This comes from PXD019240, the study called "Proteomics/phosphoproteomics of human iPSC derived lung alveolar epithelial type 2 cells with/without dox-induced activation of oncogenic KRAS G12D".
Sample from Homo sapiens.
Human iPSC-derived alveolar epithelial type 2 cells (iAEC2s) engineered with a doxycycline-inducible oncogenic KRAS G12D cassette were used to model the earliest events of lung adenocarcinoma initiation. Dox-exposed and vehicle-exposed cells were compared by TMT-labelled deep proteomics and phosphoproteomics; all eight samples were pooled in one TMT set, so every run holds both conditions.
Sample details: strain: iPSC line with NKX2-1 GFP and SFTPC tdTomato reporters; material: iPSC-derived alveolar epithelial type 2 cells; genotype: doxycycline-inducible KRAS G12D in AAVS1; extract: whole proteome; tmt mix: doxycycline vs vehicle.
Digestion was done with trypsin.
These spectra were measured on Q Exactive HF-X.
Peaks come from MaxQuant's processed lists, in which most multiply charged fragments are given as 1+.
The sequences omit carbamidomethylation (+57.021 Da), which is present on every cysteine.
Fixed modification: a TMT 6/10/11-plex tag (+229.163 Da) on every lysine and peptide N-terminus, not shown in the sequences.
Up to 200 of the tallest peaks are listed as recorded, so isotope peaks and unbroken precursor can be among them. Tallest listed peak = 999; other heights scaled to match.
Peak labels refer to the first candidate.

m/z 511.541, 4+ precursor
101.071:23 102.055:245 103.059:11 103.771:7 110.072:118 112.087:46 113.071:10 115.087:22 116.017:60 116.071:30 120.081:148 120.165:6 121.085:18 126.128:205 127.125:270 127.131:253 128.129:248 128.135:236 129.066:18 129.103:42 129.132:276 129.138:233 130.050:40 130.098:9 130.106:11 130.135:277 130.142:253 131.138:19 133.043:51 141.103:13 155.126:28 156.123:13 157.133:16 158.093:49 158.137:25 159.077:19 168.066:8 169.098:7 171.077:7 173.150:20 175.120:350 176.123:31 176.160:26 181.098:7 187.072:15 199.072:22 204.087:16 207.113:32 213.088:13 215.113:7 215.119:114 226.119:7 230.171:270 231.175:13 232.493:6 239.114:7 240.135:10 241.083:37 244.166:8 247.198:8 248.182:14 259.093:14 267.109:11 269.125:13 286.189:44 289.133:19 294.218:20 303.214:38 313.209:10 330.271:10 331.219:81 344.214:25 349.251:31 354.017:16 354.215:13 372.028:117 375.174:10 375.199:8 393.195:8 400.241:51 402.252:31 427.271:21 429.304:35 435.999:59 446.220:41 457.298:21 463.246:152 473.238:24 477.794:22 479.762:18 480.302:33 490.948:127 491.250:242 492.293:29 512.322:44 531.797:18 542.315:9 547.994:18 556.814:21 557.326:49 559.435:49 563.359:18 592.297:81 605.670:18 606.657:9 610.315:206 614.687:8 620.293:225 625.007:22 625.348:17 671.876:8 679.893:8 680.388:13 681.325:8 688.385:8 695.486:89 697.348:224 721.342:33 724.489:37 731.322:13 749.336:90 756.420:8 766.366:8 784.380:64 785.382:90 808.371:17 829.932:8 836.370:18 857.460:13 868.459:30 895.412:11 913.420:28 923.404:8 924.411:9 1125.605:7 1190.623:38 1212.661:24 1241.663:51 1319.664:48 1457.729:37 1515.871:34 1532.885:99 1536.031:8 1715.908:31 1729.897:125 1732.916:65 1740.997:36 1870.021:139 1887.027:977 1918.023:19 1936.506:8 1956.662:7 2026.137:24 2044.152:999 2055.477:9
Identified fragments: 175.120 = y1 +R; 375.199 = y3 +AE; 402.252 = y5++ +AK; 1190.623 = y8 +EEE; 1319.664 = y9 +E; 294.218 = b1++ +K; 724.489 = b2 +H; 427.271 = b3++ +E; 158.093 = y1-NH3; 559.435 = a1; 102.055 = imm(E); 110.072 = imm(H); 112.087 = imm(R-NH3); 230.171 = tag ion; 126.128 = reporter ion; 127.125 = reporter ion; 127.131 = reporter ion; 128.129 = reporter ion; 128.135 = reporter ion; 129.132 = reporter ion; 129.138 = reporter ion; 130.135 = reporter ion; 130.142 = reporter ion; 131.138 = reporter ion; 103.059 = imm(E) iso1; 176.123 = y1 iso1; 231.175 = tag ion iso1
Peptide call: KHEEEEAKAER
Reliability: 90%
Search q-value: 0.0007; Source protein: Proteasome subunit alpha type-4 (PSMA4, P25789); Residues: 239-249; Species: Homo sapiens; Order taken from the database: A7-K8, A9-E10